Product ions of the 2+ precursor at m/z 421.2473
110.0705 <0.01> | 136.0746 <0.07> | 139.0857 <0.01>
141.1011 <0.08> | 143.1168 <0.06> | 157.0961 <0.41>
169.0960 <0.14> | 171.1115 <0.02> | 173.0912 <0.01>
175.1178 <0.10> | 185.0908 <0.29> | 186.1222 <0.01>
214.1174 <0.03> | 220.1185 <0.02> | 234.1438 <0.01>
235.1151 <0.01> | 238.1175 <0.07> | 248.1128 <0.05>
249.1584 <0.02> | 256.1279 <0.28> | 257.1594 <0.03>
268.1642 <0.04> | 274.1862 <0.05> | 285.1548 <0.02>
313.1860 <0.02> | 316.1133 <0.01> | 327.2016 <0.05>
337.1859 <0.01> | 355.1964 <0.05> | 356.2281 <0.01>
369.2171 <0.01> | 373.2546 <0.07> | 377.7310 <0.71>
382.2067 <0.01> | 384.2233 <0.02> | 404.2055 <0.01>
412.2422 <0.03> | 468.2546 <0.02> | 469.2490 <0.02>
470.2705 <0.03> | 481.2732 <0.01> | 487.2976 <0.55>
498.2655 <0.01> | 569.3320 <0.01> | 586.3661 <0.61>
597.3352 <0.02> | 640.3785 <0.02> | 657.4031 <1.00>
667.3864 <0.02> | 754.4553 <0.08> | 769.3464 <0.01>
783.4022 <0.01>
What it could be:
  SPAVNVVR (firm, 99%)
Modifications: none; Monoisotopic mass: 840.4818 Da; Error: -2.0 ppm; Intensity explained: 93%; Bonds covered: 7 of 7; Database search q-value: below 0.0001; Residues whose order the peaks leave open: none
Explained peaks:
* 141.1011 = int PA-CO
* 143.1168 = int AV-CO
* 157.0961 = a2
* 169.0960 = int PA
* 171.1115 = int AV
* 175.1178 = y1
* 185.0908 = b2
* 186.1222 = int VN-CO
* 214.1174 = int VN
* 238.1175 = b3-H2O
* 256.1279 = b3
* 257.1594 = y2-NH3
* 268.1642 = int PAV
* 274.1862 = y2
* 285.1548 = int AVN
* 313.1860 = int VNV
* 327.2016 = a4
* 337.1859 = b4-H2O
* 355.1964 = b4
* 356.2281 = y3-NH3
* 369.2171 = y7-NH3++
* 373.2546 = y3
* 377.7310 = y7++
* 382.2067 = int PAVN
* 384.2233 = int AVNV
* 412.2422 = precursor-H2O++
* 470.2705 = y4-NH3
* 481.2732 = int PAVNV
* 487.2976 = y4
* 586.3661 = y5
* 640.3785 = y6-NH3
* 657.4031 = y6
* 754.4553 = y7

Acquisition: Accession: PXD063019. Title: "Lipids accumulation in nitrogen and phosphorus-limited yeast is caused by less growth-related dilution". Species listed for the study: Yarrowia lipolytica and Rhodotorula toruloides. Sample conditions: strain: IFO0880; material: cells; method: label-free data-dependent acquisition, Orbitrap Fusion Lumos. The protease used was trypsin. Fragmentation technique: HCD.